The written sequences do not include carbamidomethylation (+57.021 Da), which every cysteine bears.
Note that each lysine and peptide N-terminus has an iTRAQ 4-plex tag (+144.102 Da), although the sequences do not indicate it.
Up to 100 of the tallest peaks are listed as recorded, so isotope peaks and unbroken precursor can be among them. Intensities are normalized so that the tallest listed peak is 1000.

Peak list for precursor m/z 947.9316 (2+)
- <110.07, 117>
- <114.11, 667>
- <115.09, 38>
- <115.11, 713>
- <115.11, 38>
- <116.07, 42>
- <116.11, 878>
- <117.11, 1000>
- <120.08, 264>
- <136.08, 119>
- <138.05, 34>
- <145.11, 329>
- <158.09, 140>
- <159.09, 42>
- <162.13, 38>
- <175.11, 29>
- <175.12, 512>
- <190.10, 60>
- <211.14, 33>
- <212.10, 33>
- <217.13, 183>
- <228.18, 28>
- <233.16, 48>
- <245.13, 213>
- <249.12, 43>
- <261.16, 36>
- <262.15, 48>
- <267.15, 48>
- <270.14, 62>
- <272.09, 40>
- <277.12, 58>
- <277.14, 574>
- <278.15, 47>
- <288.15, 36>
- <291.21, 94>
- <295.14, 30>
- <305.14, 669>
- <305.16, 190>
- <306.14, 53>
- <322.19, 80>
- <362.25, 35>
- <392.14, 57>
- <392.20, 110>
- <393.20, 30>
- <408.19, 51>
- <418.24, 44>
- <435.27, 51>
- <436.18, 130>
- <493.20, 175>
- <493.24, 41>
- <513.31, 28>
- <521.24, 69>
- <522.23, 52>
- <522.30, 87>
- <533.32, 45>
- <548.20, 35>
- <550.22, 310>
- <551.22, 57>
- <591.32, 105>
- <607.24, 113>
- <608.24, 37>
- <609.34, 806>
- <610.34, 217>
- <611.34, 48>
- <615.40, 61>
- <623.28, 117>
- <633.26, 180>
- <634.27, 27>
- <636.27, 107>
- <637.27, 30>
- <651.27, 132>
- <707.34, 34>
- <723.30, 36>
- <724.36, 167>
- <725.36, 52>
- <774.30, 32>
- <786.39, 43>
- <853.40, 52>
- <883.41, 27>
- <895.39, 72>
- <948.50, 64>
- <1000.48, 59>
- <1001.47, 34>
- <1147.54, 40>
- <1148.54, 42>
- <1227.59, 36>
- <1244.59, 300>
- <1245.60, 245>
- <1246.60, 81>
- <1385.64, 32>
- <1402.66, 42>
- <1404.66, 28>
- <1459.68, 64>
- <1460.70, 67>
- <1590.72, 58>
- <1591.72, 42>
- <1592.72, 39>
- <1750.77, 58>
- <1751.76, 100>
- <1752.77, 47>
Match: CMGGTPFFEDSSLFR - almost certain
PTMs: only the fixed ones
Monoisotopic mass: 1893.8511 Da
Precursor error: -1.3 ppm
Bonds covered: 14 of 14
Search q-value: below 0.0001
Protein: Fibrous sheath-interacting protein 2 (Fsip2, A2ARZ3)
Species: Mus musculus
Order not shown by the fragments: none
Fragment matches: reporter at 117.11, reporter at 116.11, y5 at 609.34, reporter at 115.11, b1 at 305.14, reporter at 114.11, a1 at 277.14, y1 at 175.12, tag ion at 145.11, b4 at 550.22, y10 at 1244.59, imm. F at 120.08, y10 isotope at 1245.60, y5 isotope at 610.34, internal PF at 245.13, y2-NH3 at 305.16, internal PF-CO at 217.13, b5-H2O at 633.26, b3 at 493.20, y6 at 724.36, y1-NH3 at 158.09, b5 at 651.27, b2 at 436.18, a5 at 623.28, internal PFF at 392.20, internal PFFED at 636.27, y5-H2O at 591.32, y4 at 522.30, y10 2nd isotope at 1246.60, y2 at 322.19, b7 at 895.39, internal PFFE at 521.24, y13 isotope at 1460.70, y13 at 1459.68, internal SSL-H2O at 270.14, y8 at 1000.48, y14 at 1590.72, internal FE at 277.12, internal FED at 392.14, b4 isotope at 551.22, b1 isotope at 306.14, y7 at 853.40, y6 isotope at 725.36, a2 at 408.19, y3 at 435.27, internal FF-CO at 267.15, internal LF-CO at 233.16, y5 2nd isotope at 611.34, a1 isotope at 278.15, y3-NH3 at 418.24, internal FE-CO at 249.12, y14 isotope at 1591.72, y12 at 1402.66, y9 isotope at 1148.54, internal TPFF at 493.24, y9 at 1147.54, y14 2nd isotope at 1592.72, reporter at 115.11, internal PFFEDS at 723.30, internal SSL at 288.15, internal LF at 261.16, y6-NH3 at 707.34, y12-NH3 at 1385.64, internal PFFED isotope at 637.27, internal FF at 295.14, internal PFF isotope at 393.20, b5-H2O isotope at 634.27

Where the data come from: The sample was taken from Mus musculus. Recorded for this sample: material: sperm; itraq mix: Cmtm4 knockout and wild type. Digestion enzyme: trypsin. Mass spectrometer: Q Exactive.